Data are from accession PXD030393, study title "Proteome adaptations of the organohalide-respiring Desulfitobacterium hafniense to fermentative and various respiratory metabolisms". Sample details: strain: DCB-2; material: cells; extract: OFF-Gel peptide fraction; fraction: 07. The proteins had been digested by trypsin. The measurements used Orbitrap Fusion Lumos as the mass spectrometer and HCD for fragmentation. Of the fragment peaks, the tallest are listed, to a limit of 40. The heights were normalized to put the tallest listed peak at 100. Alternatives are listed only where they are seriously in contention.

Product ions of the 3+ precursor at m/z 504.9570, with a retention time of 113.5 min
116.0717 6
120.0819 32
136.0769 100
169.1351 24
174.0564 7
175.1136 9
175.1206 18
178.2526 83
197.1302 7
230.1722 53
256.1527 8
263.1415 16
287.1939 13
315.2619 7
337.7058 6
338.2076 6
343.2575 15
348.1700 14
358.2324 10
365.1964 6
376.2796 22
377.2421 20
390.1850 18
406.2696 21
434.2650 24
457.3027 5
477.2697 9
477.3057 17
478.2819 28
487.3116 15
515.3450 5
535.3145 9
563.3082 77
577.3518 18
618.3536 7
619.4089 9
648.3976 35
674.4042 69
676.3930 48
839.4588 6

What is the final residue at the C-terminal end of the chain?
R = arginine.

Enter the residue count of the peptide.
10 amino acid residues.

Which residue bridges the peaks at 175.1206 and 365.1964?
A difference of 190.0758 is observed; it matches tryptophan (W) with oxidation to kynurenine, residue mass 190.0742.

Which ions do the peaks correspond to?
Imm-F at 120.0819, Imm-Y at 136.0769, internal PV-CO at 169.1351, y1 at 175.1206, internal PV at 197.1302, cleaved tag at 230.1722, y5++ at 337.7058, y2-NH3 at 348.1700, y2 at 365.1964, b1 at 377.2421, y3 at 478.2819, a3 at 535.3145, b3 at 563.3082, y4 at 577.3518, a4 at 648.3976, y5 at 674.4042, b4 at 676.3930, b5 at 839.4588

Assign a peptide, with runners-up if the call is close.
(+229.16)-FEGIYPVLW(+3.99)R
Confidence in the match: 90%

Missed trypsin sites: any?
No missed sites.

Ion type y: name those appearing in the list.
y1, y2, y3, y4 and y5.